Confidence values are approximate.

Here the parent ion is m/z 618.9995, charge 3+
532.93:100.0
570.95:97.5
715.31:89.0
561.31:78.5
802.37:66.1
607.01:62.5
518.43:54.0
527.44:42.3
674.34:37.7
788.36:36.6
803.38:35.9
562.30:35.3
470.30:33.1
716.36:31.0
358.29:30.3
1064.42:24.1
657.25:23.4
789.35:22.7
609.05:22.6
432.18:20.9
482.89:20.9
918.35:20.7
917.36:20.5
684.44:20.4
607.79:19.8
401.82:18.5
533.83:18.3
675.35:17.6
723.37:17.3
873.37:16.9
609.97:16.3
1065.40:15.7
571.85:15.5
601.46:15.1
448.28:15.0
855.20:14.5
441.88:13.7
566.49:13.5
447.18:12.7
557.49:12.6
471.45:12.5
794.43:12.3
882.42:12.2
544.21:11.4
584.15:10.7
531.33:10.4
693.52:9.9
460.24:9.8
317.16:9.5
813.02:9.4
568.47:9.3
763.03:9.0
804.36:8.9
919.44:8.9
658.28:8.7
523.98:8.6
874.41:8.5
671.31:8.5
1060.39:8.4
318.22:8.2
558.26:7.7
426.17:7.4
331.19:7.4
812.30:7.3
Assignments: [(331.19, "y3 +VGR"), (460.24, "y4 +E"), (715.31, "y7 +PSA"), (358.29, "y7++"), (802.37, "y8 +S"), (401.82, "y8++"), (873.37, "y9 +A"), (693.52, "y15++"), (470.30, "b4"), (723.37, "b7 +PGV"), (794.43, "b8 +A"), (448.28, "b9++ +T"), (527.44, "b11++ +SA"), (570.95, "b12++ +S"), (763.03, "b16++"), (812.30, "b17++ +V"), (482.89, "b10-H2O++"), (518.43, "b11-H2O++"), (531.33, "y5 or y11++"), (471.45, "b4 isotope"), (716.36, "y7 isotope"), (803.38, "y8 isotope"), (874.41, "y9 isotope")]
Peptide call: KVEIPGVATSASPSAEVGR
ID confidence: secure, 99%
Elemental formula: C79H135N23O28
Calculated monoisotopic mass: 1853.9847 Da
Neutral mass: 1853.977 Da
Residues whose order the peaks leave open: K1-I4, P5-V7, P13-A15, G18-R19

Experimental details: The proteins had been digested by trypsin. Note that the instrument was LTQ Orbitrap Velos. The fragment scans are low resolution (about ±0.5 m/z).